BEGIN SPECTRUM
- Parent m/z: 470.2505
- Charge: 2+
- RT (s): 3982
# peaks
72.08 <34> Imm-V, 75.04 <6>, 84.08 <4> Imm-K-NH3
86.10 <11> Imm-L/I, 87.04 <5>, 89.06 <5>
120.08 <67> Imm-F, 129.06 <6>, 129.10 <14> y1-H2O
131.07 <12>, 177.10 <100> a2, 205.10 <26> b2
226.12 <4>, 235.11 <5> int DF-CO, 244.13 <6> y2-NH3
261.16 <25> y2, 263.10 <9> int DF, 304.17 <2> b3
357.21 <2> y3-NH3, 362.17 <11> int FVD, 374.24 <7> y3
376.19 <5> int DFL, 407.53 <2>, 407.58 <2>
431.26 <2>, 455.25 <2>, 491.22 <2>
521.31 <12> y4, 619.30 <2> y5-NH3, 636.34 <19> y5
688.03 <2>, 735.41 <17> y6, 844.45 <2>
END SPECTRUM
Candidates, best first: {"GFVDFLNK": "99%"}
Molecular formula: C45H66N10O12; Theoretical neutral mass: 938.4862 Da; Precursor error: +0.3 ppm; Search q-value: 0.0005; Protein's organism: Plasmodium falciparum; Precursor neutral mass: 938.486 Da; Order taken from the database: G1-F2, N7-K8

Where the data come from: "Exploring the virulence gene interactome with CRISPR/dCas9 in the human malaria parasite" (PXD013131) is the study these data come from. Species: Plasmodium falciparum 3D7. Experimental condition: strain: 3D7. Digest: trypsin. These are HCD spectra acquired on Q Exactive HF-X.